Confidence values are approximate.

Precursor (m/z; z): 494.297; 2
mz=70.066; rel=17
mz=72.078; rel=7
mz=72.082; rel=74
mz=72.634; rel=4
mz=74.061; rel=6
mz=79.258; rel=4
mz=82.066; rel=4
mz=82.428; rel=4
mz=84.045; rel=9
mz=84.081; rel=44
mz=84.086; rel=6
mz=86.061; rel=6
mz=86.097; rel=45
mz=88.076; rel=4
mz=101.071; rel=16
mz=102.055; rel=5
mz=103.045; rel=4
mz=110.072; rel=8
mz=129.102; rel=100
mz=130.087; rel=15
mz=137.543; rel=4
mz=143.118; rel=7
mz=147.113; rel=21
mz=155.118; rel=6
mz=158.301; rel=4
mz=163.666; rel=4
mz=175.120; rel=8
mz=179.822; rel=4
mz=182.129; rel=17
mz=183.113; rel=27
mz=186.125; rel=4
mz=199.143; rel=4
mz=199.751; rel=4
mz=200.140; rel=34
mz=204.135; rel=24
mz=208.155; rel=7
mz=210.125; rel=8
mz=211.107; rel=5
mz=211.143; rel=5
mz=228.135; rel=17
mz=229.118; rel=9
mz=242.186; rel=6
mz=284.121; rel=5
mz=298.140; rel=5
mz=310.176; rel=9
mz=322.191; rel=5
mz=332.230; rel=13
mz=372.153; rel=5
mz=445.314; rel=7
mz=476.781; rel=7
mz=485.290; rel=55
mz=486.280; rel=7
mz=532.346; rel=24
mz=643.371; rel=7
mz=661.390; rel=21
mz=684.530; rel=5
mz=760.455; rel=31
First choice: QVVESLKGK
Match confidence: 99%
Modified residues: none
Formula: C43H78N12O14
Monoisotopic mass: 986.5760 Da
Backbone bonds with an ion: 7 of 8
Neutral mass: 986.579 Da
Order not fixed by the main ion series: Q1-V2
Fragment annotation: 72.082 [immonium V] | 84.045 [immonium E-H2O] | 84.081 [immonium K-NH3] | 86.097 [immonium L/I] | 101.071 [a1] | 102.055 [immonium E] | 129.102 [y1-H2O] | 130.087 [y1-NH3] | 147.113 [y1] | 186.125 [y2-H2O] | 199.143 [int VV] | 200.140 [a2] | 204.135 [y2] | 210.125 [b2-H2O] | 211.107 [b2-NH3] | 228.135 [b2] | 229.118 [int VE] | 242.186 [int LK] | 310.176 [b3-NH3] | 322.191 [y6-H2O++] | 332.230 [y3] | 445.314 [y4] | 485.290 [p-H2O++] | 532.346 [y5] | 643.371 [y6-H2O] | 661.390 [y6] | 760.455 [y7]

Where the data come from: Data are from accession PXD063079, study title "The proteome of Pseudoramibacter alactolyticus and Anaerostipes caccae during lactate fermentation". The study's record names Anaerostipes caccae and Pseudoramibacter alactolyticus. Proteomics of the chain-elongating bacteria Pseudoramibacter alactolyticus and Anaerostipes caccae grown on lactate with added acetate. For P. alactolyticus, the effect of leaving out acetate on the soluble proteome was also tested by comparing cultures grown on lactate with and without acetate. Proteins were cut into peptides with trypsin. Precursors were fragmented using HCD; instrument: Q Exactive.